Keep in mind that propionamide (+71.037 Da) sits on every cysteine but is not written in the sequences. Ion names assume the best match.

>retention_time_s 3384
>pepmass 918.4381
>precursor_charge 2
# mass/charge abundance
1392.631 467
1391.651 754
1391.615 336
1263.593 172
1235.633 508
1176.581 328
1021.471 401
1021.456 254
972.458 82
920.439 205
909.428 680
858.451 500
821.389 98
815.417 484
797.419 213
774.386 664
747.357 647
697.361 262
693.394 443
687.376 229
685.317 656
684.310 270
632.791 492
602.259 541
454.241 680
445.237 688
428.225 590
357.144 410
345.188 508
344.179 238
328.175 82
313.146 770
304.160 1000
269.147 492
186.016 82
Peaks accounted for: y2 at 304.160, y6 at 821.389, y8 at 1021.456, y10 at 1263.593, y12 at 1391.651, b3 at 344.179, b4 at 445.237, b8 at 815.417, b7-H2O at 684.310, b8-H2O at 797.419, precursor-H2O++ at 909.428
Top candidate: TEITGAEIAEEMEKER [0.90]
Precursor mass error: -0.1 ppm
Bonds covered: 6 of 15
Protein: Arf-GAP with SH3 domain, ANK repeat and PH domain-containing protein 1 (ASAP1, Q9ULH1)
Taxon: Homo sapiens
Measured neutral mass: 1834.862 Da

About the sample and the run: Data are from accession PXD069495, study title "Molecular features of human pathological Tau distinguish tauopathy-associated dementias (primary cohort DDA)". Sample: Homo sapiens. Experimental condition: material: cerebral cortex; clinical group: chronic traumatic encephalopathy; extract: sarkosyl-insoluble fraction. Protease used: trypsin. The peptides were measured on timsTOF Pro.